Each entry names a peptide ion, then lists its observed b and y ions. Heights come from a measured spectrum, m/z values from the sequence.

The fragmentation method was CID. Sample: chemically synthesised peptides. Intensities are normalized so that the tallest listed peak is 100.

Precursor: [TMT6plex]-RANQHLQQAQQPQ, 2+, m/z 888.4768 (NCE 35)
386.271 : 1 [b1]; 539.309 : 2 [b7 2+]; 571.283 : 2 [y5]; 603.339 : 6 [b8 2+]; 638.857 : 6 [b9 2+]; 699.342 : 5 [y6];
702.887 : 22 [b10 2+]; 766.916 : 100 [b11 2+]; 815.442 : 6 [b12 2+]; 827.401 : 1 [y7]; 836.469 : 6 [b5]; 949.553 : 10 [b6];
1077.611 : 10 [b7]; 1205.602 : 6 [y10]; 1276.707 : 6 [b9]; 1390.682 : 1 [y12]; 1404.766 : 6 [b10]; 1532.824 : 9 [b11]

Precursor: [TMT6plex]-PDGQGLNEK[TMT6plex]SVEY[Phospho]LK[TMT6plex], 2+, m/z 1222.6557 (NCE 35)
376.276 : 15 [y1]; 442.250 : 57 [b2]; 489.360 : 8 [y2]; 499.271 : 4 [b3]; 627.330 : 9 [b4]; 684.351 : 6 [b5];
699.393 : 3 [b9 2+]; 702.899 : 1 [y7 2+]; 732.389 : 12 [y3]; 742.909 : 2 [b10 2+]; 767.420 : 2 [y8 2+]; 792.443 : 3 [b11 2+];
797.435 : 9 [b6]; 824.442 : 2 [y9 2+]; 856.965 : 3 [b12 2+]; 861.432 : 6 [y4]; 880.984 : 4 [y10 2+]; 909.494 : 9 [y11 2+];
911.478 : 13 [b7]; 960.500 : 4 [y5]; 973.524 : 6 [y12 2+]; 978.479 : 12 [b13 2+]; 1002.034 : 100 [y13 2+]; 1035.021 : 21 [b14 2+];
1040.521 : 20 [b8]; 1047.532 : 22 [y6]; 1059.548 : 6 [y14 2+]; 1397.779 : 15 [b9]; 1404.790 : 19 [y7]; 1484.811 : 7 [b10];
1533.833 : 5 [y8]; 1583.879 : 11 [b11]; 1647.876 : 5 [y9]; 1712.922 : 21 [b12]; 1760.960 : 2 [y10]; 1817.981 : 6 [y11];
1955.952 : 2 [b13]

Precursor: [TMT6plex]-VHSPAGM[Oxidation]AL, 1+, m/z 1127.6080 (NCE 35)
329.239 : 6 [b1]; 466.298 : 41 [b2]; 553.330 : 100 [b3]; 575.286 : 24 [y6]; 650.382 : 3 [b4]; 662.318 : 21 [y7];
721.419 : 24 [b5]; 778.441 : 19 [b6]; 799.377 : 63 [y8]; 925.476 : 32 [b7]; 996.513 : 52 [b8]

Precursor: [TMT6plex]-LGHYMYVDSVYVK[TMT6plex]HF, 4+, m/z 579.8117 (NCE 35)
269.171 : 12 [b3 2+]; 303.145 : 10 [y2]; 330.705 : 3 [y3 2+]; 343.254 : 3 [b1]; 350.703 : 53 [b4 2+]; 380.239 : 4 [y4 2+];
400.276 : 9 [b2]; 416.223 : 29 [b5 2+]; 461.771 : 8 [y5 2+]; 495.936 : 4 [y10 3+]; 497.755 : 18 [b6 2+]; 511.305 : 6 [y6 2+];
537.335 : 55 [b3]; 539.616 : 21 [y11 3+]; 547.289 : 12 [b7 2+]; 554.821 : 33 [y7 2+]; 593.971 : 2 [y12 3+]; 604.802 : 26 [b8 2+];
612.335 : 29 [y8 2+]; 639.657 : 23 [y13 3+]; 648.318 : 19 [b9 2+]; 658.664 : 2 [y14 3+]; 660.403 : 17 [y3]; 661.869 : 36 [y9 2+];
672.034 : 9 [b13 3+]; 697.852 : 7 [b10 2+]; 700.398 : 7 [b4]; 717.720 : 6 [b14 3+]; 743.401 : 100 [y10 2+]; 759.471 : 6 [y4];
779.384 : 7 [b11 2+]; 808.921 : 52 [y11 2+]; 831.438 : 4 [b5]; 890.453 : 10 [y12 2+]; 922.535 : 8 [y5]; 994.502 : 2 [b6];
1021.603 : 2 [y6]

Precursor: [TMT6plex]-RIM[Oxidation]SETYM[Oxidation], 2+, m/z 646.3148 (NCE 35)
431.736 : 17 [b5 2+]; 482.260 : 17 [b6 2+]; 563.792 : 100 [b7 2+]; 1126.576 : 17 [b7]

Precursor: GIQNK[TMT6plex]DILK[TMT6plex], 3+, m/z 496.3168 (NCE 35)
299.171 : 4 [b3]; 301.726 : 1 [y3 2+]; 359.239 : 3 [y4 2+]; 376.276 : 38 [y1]; 385.740 : 18 [b5 2+]; 413.214 : 4 [b4];
443.253 : 28 [b6 2+]; 489.360 : 100 [y2]; 537.868 : 7 [y5 2+]; 556.337 : 41 [b8 2+]; 594.889 : 15 [y6 2+]; 602.444 : 13 [y3];
658.919 : 8 [y7 2+]; 715.461 : 4 [y8 2+]; 717.471 : 14 [y4]; 885.499 : 3 [b6]

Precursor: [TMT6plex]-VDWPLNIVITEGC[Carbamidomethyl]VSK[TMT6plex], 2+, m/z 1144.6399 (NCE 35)
329.239 : 2 [b1]; 376.276 : 22 [y1]; 444.266 : 65 [b2]; 463.308 : 17 [y2]; 611.339 : 1 [y9 2+]; 630.345 : 44 [b3];
722.407 : 4 [y4]; 727.398 : 10 [b4]; 779.428 : 48 [y5]; 840.482 : 11 [b5]; 908.471 : 10 [y6]; 923.011 : 3 [y14 2+];
954.525 : 38 [b6]; 1009.519 : 100 [y7]; 1067.609 : 54 [b7]; 1122.603 : 36 [y8]; 1166.677 : 21 [b8]; 1221.671 : 42 [y9];
1279.761 : 49 [b9]; 1334.755 : 14 [y10]; 1380.809 : 4 [b10]; 1448.798 : 9 [y11]; 1509.851 : 25 [b11]; 1561.882 : 2 [y12];
1566.873 : 3 [b12]; 1658.935 : 35 [y13]; 1825.972 : 4 [b14]; 1845.014 : 36 [y14]; 1913.004 : 1 [b15]; 1960.041 : 8 [y15]

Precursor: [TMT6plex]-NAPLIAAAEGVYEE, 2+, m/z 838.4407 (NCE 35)
277.103 : 3 [y2]; 344.213 : 3 [b1]; 415.250 : 8 [b2]; 440.166 : 56 [y3]; 539.235 : 3 [y4]; 596.256 : 20 [y5];
625.387 : 14 [b4]; 725.299 : 27 [y6]; 738.471 : 32 [b5]; 796.336 : 31 [y7]; 809.508 : 34 [b6]; 867.373 : 15 [y8];
880.545 : 37 [b7]; 938.410 : 24 [y9]; 951.582 : 39 [b8]; 1051.494 : 10 [y10]; 1080.625 : 47 [b9]; 1137.646 : 8 [b10];
1236.715 : 100 [b11]; 1261.631 : 7 [y12]; 1332.668 : 3 [y13]; 1399.778 : 15 [b12]

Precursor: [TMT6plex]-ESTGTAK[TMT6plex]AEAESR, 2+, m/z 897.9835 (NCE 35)
262.151 : 4 [y2]; 331.659 : 23 [y6 2+]; 359.213 : 19 [b1]; 446.245 : 10 [b2]; 462.231 : 20 [y4]; 510.288 : 7 [y7 2+];
545.806 : 3 [y8 2+]; 547.292 : 14 [b3]; 567.332 : 13 [b7 2+]; 591.273 : 12 [y5]; 596.330 : 20 [y9 2+]; 602.851 : 22 [b8 2+];
604.314 : 17 [b4]; 624.841 : 15 [y10 2+]; 662.310 : 43 [y6]; 667.372 : 28 [b9 2+]; 702.890 : 2 [b10 2+]; 705.362 : 30 [b5];
718.881 : 100 [y12 2+]; 767.412 : 20 [b11 2+]; 776.399 : 32 [b6]; 810.928 : 21 [b12 2+]; 1019.568 : 23 [y7]; 1090.605 : 21 [y8];
1133.657 : 27 [b7]; 1191.653 : 11 [y9]; 1204.694 : 25 [b8]; 1248.675 : 42 [y10]; 1333.736 : 67 [b9]; 1349.722 : 15 [y11];
1436.754 : 48 [y12]; 1620.848 : 18 [b12]

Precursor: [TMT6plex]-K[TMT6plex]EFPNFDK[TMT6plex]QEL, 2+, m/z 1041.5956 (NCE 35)
587.428 : 21 [b1]; 668.869 : 8 [b7 2+]; 683.864 : 2 [y9 2+]; 716.471 : 34 [b2]; 746.461 : 100 [y4]; 748.385 : 3 [y10 2+];
847.498 : 22 [b8 2+]; 861.488 : 10 [y5]; 863.539 : 32 [b3]; 911.527 : 43 [b9 2+]; 960.592 : 3 [b4]; 976.048 : 83 [b10 2+];
1008.556 : 7 [y6]; 1074.635 : 6 [b5]; 1122.599 : 2 [y7]; 1219.652 : 37 [y8]; 1221.703 : 8 [b6]; 1336.730 : 99 [b7];
1366.720 : 24 [y9]; 1495.763 : 13 [y10]